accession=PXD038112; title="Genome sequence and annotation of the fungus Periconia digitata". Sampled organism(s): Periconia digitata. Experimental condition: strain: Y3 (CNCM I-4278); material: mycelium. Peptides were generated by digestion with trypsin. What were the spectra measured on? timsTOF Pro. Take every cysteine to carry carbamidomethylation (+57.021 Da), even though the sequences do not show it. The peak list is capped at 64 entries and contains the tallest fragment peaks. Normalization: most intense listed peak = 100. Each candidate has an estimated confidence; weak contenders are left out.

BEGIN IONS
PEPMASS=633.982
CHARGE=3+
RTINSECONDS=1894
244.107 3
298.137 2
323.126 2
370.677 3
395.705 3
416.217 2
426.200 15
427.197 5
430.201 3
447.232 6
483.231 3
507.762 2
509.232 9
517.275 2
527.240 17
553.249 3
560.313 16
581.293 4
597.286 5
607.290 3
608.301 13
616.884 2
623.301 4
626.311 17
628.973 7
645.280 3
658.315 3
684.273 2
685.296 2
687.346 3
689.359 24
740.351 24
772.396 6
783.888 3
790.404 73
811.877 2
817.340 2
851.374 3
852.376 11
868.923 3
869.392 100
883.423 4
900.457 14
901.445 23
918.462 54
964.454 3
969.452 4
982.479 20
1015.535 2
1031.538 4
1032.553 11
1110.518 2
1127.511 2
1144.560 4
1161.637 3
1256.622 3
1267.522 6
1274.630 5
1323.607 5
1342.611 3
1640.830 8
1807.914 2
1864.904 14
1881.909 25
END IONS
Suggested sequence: PAEQTVNELQTELWNK
Estimated probability: 0.99
Runners-up: none
Theoretical neutral mass: 1898.9374 Da; Explained intensity: 75%; Bond coverage: 11 of 15; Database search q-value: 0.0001; Protein: NAD(P)-binding protein (PDIGIT_LOCUS13728, A0A9W4XR40); Protein positions: 237-252; Measured neutral mass: 1898.924 Da; Residues whose order the peaks leave open: P1-E3, W14-K16
Ions assigned:
- 298.137: b3
- 395.705: y6^2
- 426.200: b4
- 430.201: y3-17
- 447.232: y3
- 507.762: y8-17^2
- 509.232: b5-18
- 527.240: b5
- 560.313: y4
- 608.301: b6-18
- 626.311: b6
- 687.346: y11^2
- 689.359: y5
- 740.351: b7
- 772.396: y6-18
- 790.404: y6
- 851.374: b8-18
- 852.376: b8-17
- 869.392: b8
- 900.457: y7-18
- 901.445: y7-17
- 918.462: y7
- 964.454: b9-18
- 982.479: b9
- 1031.538: y8
- 1256.622: y10-18
- 1274.630: y10
- 1323.607: b12-17